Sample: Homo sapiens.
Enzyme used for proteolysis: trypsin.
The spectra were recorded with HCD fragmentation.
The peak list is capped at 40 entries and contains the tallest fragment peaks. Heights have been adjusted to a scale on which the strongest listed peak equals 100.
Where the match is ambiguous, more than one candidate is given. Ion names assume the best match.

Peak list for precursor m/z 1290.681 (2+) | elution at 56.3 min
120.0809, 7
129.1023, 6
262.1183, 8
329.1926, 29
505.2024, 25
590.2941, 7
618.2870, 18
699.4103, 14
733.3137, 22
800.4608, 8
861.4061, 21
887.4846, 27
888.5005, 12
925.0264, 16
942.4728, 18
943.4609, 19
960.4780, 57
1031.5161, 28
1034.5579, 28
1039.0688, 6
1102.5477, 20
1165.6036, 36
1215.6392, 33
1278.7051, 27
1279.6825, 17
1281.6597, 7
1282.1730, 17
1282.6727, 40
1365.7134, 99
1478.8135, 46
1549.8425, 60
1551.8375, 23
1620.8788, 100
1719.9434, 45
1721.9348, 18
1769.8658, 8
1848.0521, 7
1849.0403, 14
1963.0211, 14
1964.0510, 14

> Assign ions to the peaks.
mz,ion
329.1926,y3
699.4103,y7
800.4608,y8
887.4846,y9
1034.5579,y10
1165.6036,y11
1278.7051,y12
1365.7134,y13
1478.8135,y14
1549.8425,y15
1620.8788,y16
1719.9434,y17
1848.0521,y18
262.1183,b2
505.2024,b4
618.2870,b5
733.3137,b6
861.4061,b7
960.4780,b8
1031.5161,b9
1102.5477,b10
1215.6392,b11
942.4728,b8-H2O
943.4609,b8-NH3
590.2941,a5
1281.6597,precursor-H2O^2+
1282.1730,precursor-NH3^2+
120.0809,Imm-F
1282.6727,precursor-NH3^2+ iso1
1849.0403,y18 iso1

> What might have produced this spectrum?
FNQDLDKVAAISLMFSTGSLIGPR 99%

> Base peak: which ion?
The peak at m/z 1620.8788 belongs to y16, i.e. the last 16 residues (AAISLMFSTGSLIGPR), charge 1+.